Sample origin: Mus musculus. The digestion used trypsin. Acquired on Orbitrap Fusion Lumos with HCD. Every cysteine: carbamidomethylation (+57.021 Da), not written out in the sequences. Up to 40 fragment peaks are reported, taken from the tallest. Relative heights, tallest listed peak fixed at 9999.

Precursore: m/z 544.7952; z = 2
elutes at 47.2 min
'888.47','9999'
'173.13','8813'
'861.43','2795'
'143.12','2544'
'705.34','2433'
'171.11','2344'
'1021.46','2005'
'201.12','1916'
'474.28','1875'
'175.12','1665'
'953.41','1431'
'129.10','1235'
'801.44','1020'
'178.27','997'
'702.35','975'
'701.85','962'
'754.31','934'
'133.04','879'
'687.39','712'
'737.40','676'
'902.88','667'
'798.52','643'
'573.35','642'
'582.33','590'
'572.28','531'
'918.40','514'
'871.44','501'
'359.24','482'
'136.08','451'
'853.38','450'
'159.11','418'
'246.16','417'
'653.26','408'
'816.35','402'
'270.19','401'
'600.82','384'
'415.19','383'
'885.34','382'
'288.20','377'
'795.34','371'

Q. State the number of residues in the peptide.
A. 9 residues.

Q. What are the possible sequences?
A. SISNNVWIR (firm, 99%)

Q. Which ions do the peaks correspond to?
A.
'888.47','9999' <y7>
'173.13','8813' <a2>
'861.43','2795' <?>
'143.12','2544' <?>
'705.34','2433' <?>
'171.11','2344' <?>
'1021.46','2005' <?>
'201.12','1916' <b2>
'474.28','1875' <y3>
'175.12','1665' <y1>
'953.41','1431' <?>
'129.10','1235' <?>
'801.44','1020' <y6>
'178.27','997' <?>
'702.35','975' <?>
'701.85','962' <?>
'754.31','934' <?>
'133.04','879' <?>
'687.39','712' <y5>
'737.40','676' <?>
'902.88','667' <?>
'798.52','643' <?>
'573.35','642' <y4>
'582.33','590' <?>
'572.28','531' <?>
'918.40','514' <?>
'871.44','501' <y7-NH3>
'359.24','482' <?>
'136.08','451' <?>
'853.38','450' <?>
'159.11','418' <?>
'246.16','417' <?>
'653.26','408' <?>
'816.35','402' <?>
'270.19','401' <?>
'600.82','384' <?>
'415.19','383' <int SNNV>
'885.34','382' <?>
'288.20','377' <y2>
'795.34','371' <?>